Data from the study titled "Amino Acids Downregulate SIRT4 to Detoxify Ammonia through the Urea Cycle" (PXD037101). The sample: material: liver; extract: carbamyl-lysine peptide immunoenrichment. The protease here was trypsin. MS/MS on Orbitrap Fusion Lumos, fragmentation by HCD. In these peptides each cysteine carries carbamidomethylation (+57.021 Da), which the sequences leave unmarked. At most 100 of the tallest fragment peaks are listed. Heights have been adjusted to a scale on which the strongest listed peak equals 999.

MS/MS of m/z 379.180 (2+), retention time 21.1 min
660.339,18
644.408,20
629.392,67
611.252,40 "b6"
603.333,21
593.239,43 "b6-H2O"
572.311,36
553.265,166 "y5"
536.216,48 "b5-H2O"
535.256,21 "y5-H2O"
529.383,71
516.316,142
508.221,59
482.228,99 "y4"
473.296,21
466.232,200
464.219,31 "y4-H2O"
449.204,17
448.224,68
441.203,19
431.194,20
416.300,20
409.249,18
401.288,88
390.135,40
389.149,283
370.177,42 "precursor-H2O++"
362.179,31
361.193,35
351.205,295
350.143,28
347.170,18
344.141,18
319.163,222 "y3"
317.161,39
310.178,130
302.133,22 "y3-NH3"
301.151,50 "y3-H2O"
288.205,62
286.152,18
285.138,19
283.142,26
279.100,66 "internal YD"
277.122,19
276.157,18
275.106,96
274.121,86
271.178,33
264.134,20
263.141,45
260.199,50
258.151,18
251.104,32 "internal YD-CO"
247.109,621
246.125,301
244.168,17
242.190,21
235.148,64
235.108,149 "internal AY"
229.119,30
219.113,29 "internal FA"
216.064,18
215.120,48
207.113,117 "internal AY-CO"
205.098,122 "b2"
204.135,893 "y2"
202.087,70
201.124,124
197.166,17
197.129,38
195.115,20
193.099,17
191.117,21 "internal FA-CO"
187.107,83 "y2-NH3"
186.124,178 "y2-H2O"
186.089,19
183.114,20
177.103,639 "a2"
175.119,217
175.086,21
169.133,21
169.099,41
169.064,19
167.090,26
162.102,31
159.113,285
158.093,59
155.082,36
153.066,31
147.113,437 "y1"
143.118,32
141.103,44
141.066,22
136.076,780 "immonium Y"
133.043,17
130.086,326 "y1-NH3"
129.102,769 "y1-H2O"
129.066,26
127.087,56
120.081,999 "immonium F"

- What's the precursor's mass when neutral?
  756.345 Da, found by subtracting 1.00728 from the m/z and multiplying the difference by 2.

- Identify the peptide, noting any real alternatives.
  GFAYDGK - very strong, 98%

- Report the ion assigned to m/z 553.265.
  At m/z 553.265 the ion is y5, which denotes the last 5 residues (AYDGK), charge 1+.